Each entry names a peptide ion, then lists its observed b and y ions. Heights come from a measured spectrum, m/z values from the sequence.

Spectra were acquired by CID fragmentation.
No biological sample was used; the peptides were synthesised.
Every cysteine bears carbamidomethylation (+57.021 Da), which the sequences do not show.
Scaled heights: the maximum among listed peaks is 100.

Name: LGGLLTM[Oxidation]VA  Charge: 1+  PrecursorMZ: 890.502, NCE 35
336.159 2 y3
341.218 3 b4
437.206 12 y4
454.302 4 b5
550.291 5 y5
555.350 7 b6
663.375 3 y6
702.385 26 b7
720.396 6 y7
777.417 1 y8
801.454 100 b8

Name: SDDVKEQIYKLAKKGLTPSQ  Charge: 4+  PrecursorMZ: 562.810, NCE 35
203.066 1 b2
318.093 1 b3
331.161 2 y3
521.816 2 y10++
549.642 4 b14+++
606.344 6 b16+++
611.359 2 y16+++
640.026 6 b17+++
644.382 5 y17+++
667.396 3 y12++
672.377 3 b18+++
674.299 1 b6
682.725 23 y18+++
695.864 19 b12++
701.388 100 b19+++
721.067 3 y19+++

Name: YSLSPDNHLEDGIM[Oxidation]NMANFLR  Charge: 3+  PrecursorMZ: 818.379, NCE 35
251.103 3 b2
288.203 4 y2
433.221 7 y7++
435.271 5 y3
451.219 6 b4
506.739 12 y8++
514.246 2 b9++
549.314 14 y4
563.281 3 y9++
578.767 2 b10++
591.792 3 y10++
620.352 41 y5
636.281 6 b11++
649.305 6 y11++
663.298 4 b6
664.791 5 b12++
713.826 4 y12++
721.333 9 b13++
751.392 12 y6
770.368 5 y13++
777.341 3 b7
794.851 22 b14++
838.898 4 y14++
851.872 9 b15++
865.435 26 y7
895.919 7 y15++
914.400 4 b8
917.393 26 b16++
953.433 11 y16++
1001.959 100 y17++
1009.933 5 b18++
1012.470 30 y8
1027.484 3 b9
1045.475 52 y18++
1083.467 7 b19++
1102.017 40 y19++
1125.554 3 y9
1140.009 5 b20++
1145.533 12 y20++
1156.527 5 b10
1182.576 6 y10
1271.554 5 b11
1297.603 2 y11
1328.575 3 b12
1441.659 8 b13

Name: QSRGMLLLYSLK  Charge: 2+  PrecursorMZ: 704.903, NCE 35
260.197 17 y2
347.229 38 y3
372.199 7 b3
393.718 7 b7++
425.276 3 y7++
429.220 3 b4
450.260 17 b8++
510.292 59 y4
519.307 7 y9++
531.792 10 b9++
560.261 14 b5
575.308 31 b10++
597.357 14 y10++
623.376 48 y5
631.850 17 b11++
640.873 31 y11++
673.345 72 b6
736.460 17 y6
786.429 62 b7
849.544 14 y7
899.513 100 b8
980.585 7 y8
1037.606 34 y9
1062.576 69 b9
1149.609 55 b10
1262.693 79 b11
1280.740 17 y11

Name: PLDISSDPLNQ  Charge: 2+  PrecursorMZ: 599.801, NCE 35
211.144 1 b2
261.119 24 y2
326.171 13 b3
374.203 3 y3
439.255 26 b4
471.256 87 y4
526.287 31 b5
586.283 34 y5
613.319 20 b6
673.315 9 y6
728.346 100 b7
760.347 26 y7
825.399 3 b8
873.431 7 y8
938.483 54 b9
1052.526 42 b10

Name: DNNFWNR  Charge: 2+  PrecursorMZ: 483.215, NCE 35
175.119 6 y1
230.077 21 b2
289.162 21 y2
344.120 11 b3
368.680 6 y5++
425.701 4 y6++
475.241 100 y3
491.188 22 b4
622.310 27 y4
677.268 8 b5
736.353 29 y5
791.311 4 b6

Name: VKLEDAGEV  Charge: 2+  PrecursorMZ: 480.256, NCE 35
228.171 17 b2
247.129 2 y2
304.150 7 y3
341.255 3 b3
357.195 5 b7++
375.187 9 y4
421.716 47 b8++
430.722 19 y8++
470.297 38 b4
490.214 11 y5
585.324 17 b5
619.257 4 y6
656.361 22 b6
713.383 11 b7
732.341 37 y7
842.425 100 b8
860.436 4 y8